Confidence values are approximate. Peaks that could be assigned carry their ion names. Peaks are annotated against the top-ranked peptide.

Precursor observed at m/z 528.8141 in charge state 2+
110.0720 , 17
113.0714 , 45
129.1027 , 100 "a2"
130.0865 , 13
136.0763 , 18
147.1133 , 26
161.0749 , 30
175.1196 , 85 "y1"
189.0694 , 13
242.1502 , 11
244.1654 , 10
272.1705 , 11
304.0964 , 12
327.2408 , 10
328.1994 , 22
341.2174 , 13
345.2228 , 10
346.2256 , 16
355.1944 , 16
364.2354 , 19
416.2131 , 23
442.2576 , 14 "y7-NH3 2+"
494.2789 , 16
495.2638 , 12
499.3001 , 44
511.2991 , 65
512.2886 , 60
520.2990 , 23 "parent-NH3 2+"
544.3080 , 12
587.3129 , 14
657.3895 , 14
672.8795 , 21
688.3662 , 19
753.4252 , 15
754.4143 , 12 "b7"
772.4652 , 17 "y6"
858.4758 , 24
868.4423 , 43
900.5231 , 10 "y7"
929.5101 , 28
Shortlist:
- GVQNEIIKR | very strong
Error: +4.6 ppm; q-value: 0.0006; Protein: Formate acetyltransferase, putative (DVU_2272, Q729S7); Measured neutral mass: 1055.614 Da

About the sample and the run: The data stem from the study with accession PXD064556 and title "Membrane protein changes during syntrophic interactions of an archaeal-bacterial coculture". Organisms in this study: Nitratidesulfovibrio vulgaris str. Hildenborough and Methanococcus maripaludis S2. Conditions of this sample: material: whole cells; medium: CCMA medium, anaerobic, 37 °C; time: stationary phase. The proteins underwent trypsin digestion. Setup: Orbitrap Exploris 480, HCD.